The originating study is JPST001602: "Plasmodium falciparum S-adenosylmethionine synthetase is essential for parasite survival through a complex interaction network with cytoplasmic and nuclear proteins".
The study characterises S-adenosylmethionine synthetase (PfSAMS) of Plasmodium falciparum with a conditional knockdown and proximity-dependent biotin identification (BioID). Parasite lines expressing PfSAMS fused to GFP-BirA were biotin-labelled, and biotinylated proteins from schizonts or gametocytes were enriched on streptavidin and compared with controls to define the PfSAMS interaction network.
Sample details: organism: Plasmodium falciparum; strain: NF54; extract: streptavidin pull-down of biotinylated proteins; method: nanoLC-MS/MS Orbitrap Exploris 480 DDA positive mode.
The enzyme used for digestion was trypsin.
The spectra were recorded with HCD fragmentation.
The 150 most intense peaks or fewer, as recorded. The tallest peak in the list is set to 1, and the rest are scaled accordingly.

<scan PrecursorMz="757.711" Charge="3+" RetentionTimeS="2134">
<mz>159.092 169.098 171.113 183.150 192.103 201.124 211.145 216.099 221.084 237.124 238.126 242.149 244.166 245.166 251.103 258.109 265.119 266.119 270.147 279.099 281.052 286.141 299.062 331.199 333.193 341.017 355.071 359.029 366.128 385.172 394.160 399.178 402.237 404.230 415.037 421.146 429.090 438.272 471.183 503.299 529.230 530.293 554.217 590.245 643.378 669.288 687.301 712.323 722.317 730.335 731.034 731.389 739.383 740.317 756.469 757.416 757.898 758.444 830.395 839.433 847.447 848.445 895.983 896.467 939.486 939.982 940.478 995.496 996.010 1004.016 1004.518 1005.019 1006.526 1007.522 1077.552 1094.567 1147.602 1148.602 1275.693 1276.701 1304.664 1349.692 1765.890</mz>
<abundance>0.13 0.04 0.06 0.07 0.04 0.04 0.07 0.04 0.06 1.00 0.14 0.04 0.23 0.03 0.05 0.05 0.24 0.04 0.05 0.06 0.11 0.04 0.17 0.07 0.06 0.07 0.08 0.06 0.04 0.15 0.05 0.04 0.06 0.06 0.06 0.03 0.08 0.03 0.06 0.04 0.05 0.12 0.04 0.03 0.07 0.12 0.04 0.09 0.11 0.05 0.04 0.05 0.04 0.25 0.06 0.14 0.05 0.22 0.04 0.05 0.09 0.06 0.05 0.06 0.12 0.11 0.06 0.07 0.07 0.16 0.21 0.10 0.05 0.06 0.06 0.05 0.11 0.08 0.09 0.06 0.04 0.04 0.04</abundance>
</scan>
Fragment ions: 244.17 y2 | 331.20 y3 | 402.24 y4 | 530.29 y5 | 643.38 y6 | 1147.60 y10 | 1275.69 y11 | 731.39 y12^2 | 839.43 y14^2 | 895.98 y15^2 | 939.49 y16^2 | 1004.02 y17^2 | 265.12 b2 | 394.16 b3 | 995.50 y17-17^2 | 237.12 a2 | 201.12 int(SL) | 242.15 int(IQ) | 159.09 Imm-W | 238.13 a2 isotope | 245.17 y2 isotope | 939.98 y16^2 isotope | 940.48 y16^2 2nd isotope | 1004.52 y17^2 isotope | 1005.02 y17^2 2nd isotope | 1148.60 y10 isotope | 1276.70 y11 isotope
Candidate sequences:
#1 TYESLESWKDEFLIQASPK [very high, 99%]
Formula: C104H155N23O34
Calculated mass: 2270.1107 Da
Share of listed intensity explained: 48%
Neutral mass: 2270.111 Da
Stretches of unproven order: T1-Y2, E6-S7, D10-L13, P18-K19